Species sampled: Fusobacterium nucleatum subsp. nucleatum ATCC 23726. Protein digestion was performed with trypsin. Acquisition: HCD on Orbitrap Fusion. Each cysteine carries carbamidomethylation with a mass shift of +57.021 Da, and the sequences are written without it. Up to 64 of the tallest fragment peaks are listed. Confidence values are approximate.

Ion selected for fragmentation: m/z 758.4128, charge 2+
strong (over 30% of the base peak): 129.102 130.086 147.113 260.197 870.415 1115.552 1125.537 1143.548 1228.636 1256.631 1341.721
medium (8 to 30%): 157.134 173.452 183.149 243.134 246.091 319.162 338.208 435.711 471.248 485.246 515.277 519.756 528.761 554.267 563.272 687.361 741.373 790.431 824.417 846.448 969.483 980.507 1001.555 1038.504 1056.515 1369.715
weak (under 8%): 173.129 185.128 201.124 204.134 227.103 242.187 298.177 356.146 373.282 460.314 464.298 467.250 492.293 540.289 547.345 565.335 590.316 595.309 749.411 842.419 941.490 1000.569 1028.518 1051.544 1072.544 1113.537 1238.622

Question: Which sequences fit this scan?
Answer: MNIRPEEVSSIIK (prob. 0.99)

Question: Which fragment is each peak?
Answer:
* 129.102 = y(1)-H2O
* 130.086 = y(1)-NH3
* 147.113 = y(1)
* 173.129 = int. SI-CO
* 201.124 = int. SI
* 227.103 = int. PE
* 242.187 = y(2)-H2O
* 246.091 = b(2)
* 260.197 = y(2)
* 356.146 = int. PEE
* 373.282 = y(3)
* 435.711 = b(7)++
* 460.314 = y(4)
* 485.246 = b(8)++
* 515.277 = b(4)
* 519.756 = b(9)-H2O++
* 528.761 = b(9)++
* 547.345 = y(5)
* 563.272 = b(10)-H2O++
* 741.373 = b(6)
* 749.411 = precursor-H2O++
* 842.419 = a(7)
* 870.415 = b(7)
* 941.490 = a(8)
* 969.483 = b(8)
* 1001.555 = y(9)
* 1028.518 = a(9)
* 1038.504 = b(9)-H2O
* 1056.515 = b(9)
* 1115.552 = a(10)
* 1125.537 = b(10)-H2O
* 1143.548 = b(10)
* 1228.636 = a(11)
* 1238.622 = b(11)-H2O
* 1256.631 = b(11)
* 1341.721 = a(12)
* 1369.715 = b(12)

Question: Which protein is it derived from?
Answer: ATP synthase subunit alpha (atpA, Q8RGE0), residues 1 to 13.

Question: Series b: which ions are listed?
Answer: b2, b4, b6, b7, b8, b9, b10, b11 and b12.